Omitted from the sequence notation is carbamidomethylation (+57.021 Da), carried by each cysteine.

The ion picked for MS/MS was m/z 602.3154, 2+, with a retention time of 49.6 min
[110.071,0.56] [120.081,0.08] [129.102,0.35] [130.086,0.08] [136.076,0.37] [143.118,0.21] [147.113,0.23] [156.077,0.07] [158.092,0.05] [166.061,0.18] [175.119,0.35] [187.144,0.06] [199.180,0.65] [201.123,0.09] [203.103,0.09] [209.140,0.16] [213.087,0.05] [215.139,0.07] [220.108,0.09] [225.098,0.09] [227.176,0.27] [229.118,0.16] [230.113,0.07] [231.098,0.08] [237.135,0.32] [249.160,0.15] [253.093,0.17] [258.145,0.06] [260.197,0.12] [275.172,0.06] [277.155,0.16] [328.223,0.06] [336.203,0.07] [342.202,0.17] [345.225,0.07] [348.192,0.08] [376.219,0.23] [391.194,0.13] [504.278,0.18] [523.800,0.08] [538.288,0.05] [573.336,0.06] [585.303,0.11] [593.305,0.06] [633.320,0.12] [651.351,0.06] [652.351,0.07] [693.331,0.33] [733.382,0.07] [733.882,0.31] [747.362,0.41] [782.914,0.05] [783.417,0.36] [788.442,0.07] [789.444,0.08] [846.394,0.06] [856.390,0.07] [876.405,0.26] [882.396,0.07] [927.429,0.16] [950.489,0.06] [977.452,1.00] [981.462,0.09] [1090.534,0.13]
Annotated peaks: 977.452 -> y8+ | 199.180 -> a2+ | 747.362 -> y6+ | 175.119 -> y1+ | 227.176 -> b2+ | 876.405 -> y7+ | 504.278 -> y4+ | 391.194 -> y3+ | 1090.534 -> y9+ | 633.320 -> y5+ | 328.223 -> b3+ | 593.305 -> parent-H2O++ | 158.092 -> y1-NH3+
Call: LLTENELSER
Reliability: 99%
Chemical formula: C50H86N14O20; Precursor error: +1.6 ppm; Share of listed intensity explained: 34%; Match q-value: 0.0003

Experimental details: For digestion, trypsin was used. Mass spectrometer: Orbitrap Exploris 480. Fragmentation method: HCD.